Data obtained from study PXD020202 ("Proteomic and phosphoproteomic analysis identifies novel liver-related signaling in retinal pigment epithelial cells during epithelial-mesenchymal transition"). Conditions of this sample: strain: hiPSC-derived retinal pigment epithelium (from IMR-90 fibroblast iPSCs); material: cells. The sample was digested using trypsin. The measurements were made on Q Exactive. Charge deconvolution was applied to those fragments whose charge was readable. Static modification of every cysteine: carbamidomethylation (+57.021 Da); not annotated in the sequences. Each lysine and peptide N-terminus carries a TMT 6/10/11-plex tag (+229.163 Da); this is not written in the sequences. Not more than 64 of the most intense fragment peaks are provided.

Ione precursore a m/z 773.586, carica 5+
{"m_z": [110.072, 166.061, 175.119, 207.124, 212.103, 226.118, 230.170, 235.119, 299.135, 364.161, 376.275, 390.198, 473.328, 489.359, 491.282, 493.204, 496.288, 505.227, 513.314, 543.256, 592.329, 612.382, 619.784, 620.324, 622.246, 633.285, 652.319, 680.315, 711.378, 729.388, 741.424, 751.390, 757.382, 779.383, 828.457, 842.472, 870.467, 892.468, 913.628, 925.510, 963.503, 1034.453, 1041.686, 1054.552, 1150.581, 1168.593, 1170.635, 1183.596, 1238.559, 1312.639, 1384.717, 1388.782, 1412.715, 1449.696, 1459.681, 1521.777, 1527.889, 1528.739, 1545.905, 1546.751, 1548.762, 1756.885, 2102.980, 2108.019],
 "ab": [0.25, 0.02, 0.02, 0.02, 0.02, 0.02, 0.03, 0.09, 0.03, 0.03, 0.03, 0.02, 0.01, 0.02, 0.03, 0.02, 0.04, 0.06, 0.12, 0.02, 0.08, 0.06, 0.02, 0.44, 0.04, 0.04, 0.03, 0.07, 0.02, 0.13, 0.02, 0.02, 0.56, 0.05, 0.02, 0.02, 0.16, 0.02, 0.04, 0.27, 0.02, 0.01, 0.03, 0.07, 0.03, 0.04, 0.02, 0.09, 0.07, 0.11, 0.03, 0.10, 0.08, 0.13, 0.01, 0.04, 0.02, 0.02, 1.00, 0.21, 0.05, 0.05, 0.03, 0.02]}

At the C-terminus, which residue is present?
Arginine (R).

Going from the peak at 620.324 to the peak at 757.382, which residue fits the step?
Taking the difference yields 137.058, in agreement with histidine (H), residue mass 137.059.

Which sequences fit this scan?
FGGEHIPNSPFHVLACDPLPHEEEPSEVPQLR
Confidence: confident

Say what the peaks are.
imm. H 110.072, y(1) 175.119, internal-PH-CO 207.124, internal-PN 212.103, internal-PQ 226.118, intact tag 230.170, internal-PH 235.119, internal-PNS 299.135, internal-PHE 364.161, b(3) 491.282, internal-PHEE 493.204, y(4)-NH3 496.288, y(4) 513.314, internal-PNSPF 543.256, a(4) 592.329, y(5) 612.382, b(4) 620.324, internal-PHEEE 622.246, internal-PNSPFH 680.315, a(5) 729.388, y(6) 741.424, b(5) 757.382, y(7) 828.457, a(6) 842.472, b(6) 870.467, y(8) 925.510, y(9) 1054.552, b(9)-H2O 1150.581, b(9) 1168.593, y(10) 1183.596, y(11) 1312.639, a(11) 1384.717, b(11) 1412.715, y(12) 1449.696, y(13)-H2O 1528.739, y(13) 1546.751, y(15) 1756.885, y(18) 2102.980, b(17) 2108.019